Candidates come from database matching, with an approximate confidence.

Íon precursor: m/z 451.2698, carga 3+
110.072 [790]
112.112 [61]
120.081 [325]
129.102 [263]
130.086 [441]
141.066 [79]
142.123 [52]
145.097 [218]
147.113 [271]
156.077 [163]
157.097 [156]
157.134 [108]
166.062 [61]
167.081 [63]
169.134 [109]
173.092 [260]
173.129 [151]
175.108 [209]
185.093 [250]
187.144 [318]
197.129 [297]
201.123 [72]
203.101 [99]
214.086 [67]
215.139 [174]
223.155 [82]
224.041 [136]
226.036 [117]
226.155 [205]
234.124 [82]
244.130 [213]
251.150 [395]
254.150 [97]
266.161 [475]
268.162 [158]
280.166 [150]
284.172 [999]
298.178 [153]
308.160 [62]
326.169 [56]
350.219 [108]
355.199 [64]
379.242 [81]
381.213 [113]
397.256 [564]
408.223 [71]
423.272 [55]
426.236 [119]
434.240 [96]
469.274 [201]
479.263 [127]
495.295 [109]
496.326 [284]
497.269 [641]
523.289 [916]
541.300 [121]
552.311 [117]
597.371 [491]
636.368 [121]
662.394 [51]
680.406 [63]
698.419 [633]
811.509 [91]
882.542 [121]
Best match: TT[Dehydrated]LTAAITTVLHK - 0.45; else T[Dehydrated]TLTAAITTVLHK - 0.45
The site of the modification is ambiguous.
Taxon: Bacillus subtilis
Peak annotations for the first candidate:
110.072	imm H
129.102	y1-H2O
130.086	y1-NH3
145.097	int(TA-CO)
147.113	y1
157.097	a2
167.081	b2-H2O
169.134	int(T[Dehydrated]L-CO)
173.092	int(TA)
173.129	int(TV-CO)
185.093	b2
187.144	int(LT-CO)
197.129	int(T[Dehydrated]L)
201.123	int(TV)
215.139	int(LT)
223.155	int(LH-CO)
244.130	int(TAA)
251.150	int(LH)
266.161	y2-H2O
280.166	b3-H2O
284.172	y2
298.178	b3
350.219	int(VLH)
381.213	b4-H2O
397.256	y3
496.326	y4
523.289	b6-H2O
541.300	b6
597.371	y5
636.368	b7-H2O
680.406	y6-H2O
698.419	y6
811.509	y7
882.542	y8

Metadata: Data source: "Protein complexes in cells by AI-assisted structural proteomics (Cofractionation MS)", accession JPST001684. The sample under study is from Bacillus subtilis subsp. subtilis str. 168. Sample details: strain: 168. Digestion protease: trypsin. Spectra from Q Exactive.